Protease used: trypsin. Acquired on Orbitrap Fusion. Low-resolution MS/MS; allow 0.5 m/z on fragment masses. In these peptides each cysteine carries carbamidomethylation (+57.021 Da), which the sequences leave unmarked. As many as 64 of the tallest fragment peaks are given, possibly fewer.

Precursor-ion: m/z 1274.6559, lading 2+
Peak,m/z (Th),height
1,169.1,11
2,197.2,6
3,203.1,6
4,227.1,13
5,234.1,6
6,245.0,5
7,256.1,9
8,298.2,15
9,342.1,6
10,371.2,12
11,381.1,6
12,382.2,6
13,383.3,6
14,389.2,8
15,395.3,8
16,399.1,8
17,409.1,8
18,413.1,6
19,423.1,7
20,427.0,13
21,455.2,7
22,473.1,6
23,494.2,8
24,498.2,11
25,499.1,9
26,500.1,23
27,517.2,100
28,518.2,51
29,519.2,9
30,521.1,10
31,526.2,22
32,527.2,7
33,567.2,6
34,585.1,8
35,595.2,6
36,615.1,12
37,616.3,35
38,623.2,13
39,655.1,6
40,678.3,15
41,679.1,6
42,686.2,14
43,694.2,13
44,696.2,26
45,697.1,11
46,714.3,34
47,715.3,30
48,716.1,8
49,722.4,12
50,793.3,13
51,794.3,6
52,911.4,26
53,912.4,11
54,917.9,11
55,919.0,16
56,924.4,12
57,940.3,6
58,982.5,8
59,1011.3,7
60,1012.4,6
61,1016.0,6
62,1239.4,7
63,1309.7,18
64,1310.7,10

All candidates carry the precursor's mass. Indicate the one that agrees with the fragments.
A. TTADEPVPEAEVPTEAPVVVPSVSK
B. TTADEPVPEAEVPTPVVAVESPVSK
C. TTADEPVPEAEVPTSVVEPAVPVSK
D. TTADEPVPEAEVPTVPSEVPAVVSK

The peptide is TTADEPVPEAEVPTEAPVVVPSVSK (A).

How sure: 0.99
Assignments: b2 = 203.1, y2 = 234.1, b3-H2O = 256.1, b4-H2O = 371.2, b4 = 389.2, b5-H2O = 500.1, y5 = 517.2, b6 = 615.1, y6 = 616.3, a7 = 686.2, b7-H2O = 696.2, b7-H2O 13C = 697.1, b7 = 714.3, b8-H2O = 793.3, y9 = 911.4, y9 13C = 912.4, y18++ = 917.9, b9 = 940.3, y10 = 982.5, b10 = 1011.3, y20++ = 1016.0, b12 = 1239.4, y13 = 1309.7, y13 13C = 1310.7